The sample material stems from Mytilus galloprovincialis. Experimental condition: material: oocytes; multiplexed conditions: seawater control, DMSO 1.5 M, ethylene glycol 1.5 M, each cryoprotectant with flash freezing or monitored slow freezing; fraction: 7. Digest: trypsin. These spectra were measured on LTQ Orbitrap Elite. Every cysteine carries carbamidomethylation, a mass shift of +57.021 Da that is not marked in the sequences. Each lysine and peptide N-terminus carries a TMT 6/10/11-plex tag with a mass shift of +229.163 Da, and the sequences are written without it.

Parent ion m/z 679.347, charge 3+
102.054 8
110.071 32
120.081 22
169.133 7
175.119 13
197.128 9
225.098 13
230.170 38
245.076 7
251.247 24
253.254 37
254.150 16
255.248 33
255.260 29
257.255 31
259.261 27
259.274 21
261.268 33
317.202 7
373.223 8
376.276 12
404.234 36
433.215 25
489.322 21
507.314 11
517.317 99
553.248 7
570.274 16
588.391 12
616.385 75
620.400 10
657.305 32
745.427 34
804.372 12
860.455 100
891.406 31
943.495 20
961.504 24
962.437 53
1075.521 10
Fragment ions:
mz,ion
860.455,b6
517.317,b3
616.385,b4
962.437,y9
230.170,cleaved tag
404.234,b2
745.427,b5
110.071,Imm-H
657.305,y6
891.406,y8
433.215,y4
961.504,b7
120.081,Imm-F
489.322,a3
943.495,b7-18
570.274,y5
225.098,internal SH
175.119,y1
588.391,a4
804.372,y7
1075.521,y10
102.054,Imm-E
317.202,b1
245.076,internal ED
553.248,y5-17
ID: SSLVEDTIASFSHSGNR
How sure: very strong, 99%
Molecular formula: C83[13C]4H139N24[15N]O31 | Calculated mass: 2035.0173 Da | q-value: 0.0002 | Measured neutral mass: 2035.019 Da | Order not fixed by the main ion series: S14-N16